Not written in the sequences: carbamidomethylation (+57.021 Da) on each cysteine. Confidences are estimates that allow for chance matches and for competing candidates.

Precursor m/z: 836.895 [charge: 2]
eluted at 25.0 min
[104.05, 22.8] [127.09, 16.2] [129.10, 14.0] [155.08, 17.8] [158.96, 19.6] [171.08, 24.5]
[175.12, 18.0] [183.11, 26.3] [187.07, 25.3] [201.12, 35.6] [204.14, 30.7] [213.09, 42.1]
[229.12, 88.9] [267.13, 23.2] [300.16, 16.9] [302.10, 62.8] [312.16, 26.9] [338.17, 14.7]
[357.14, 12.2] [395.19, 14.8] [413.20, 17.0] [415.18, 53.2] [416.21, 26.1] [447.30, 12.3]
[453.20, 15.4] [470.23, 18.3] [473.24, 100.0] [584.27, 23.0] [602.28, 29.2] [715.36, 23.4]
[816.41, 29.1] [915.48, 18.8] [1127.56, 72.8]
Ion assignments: 204.14: y2 +GK; 416.21: y4 +PD; 473.24: y5 +G; 602.28: y6 +E; 715.36: y7 +L; 816.41: y8 +T; 915.48: y9 +V; 1127.56: y11 +PD; 229.12: b2 +LD; 300.16: b3 +A; 415.18: b4 +D; 129.10: y1-H2O; 584.27: y6-H2O; 201.12: a2; 127.09: GP-CO internal; 155.08: GP internal; 187.07: DA internal; 213.09: PD internal; 302.10: DAD internal; 312.16: PDV internal; 413.20: PDVT internal; 104.05: imm. M
Likeliest peptide: LDADMPDVTLEGPDGK
Estimated confidence: 99%
Matched intensity: 80%
Observed mass: 1671.775 Da

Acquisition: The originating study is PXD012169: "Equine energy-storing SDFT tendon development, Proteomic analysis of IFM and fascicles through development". Source organism: Equus caballus. Sample conditions: material: superficial digital flexor tendon interfascicular matrix. The digestion used trypsin. Data were collected on Q Exactive.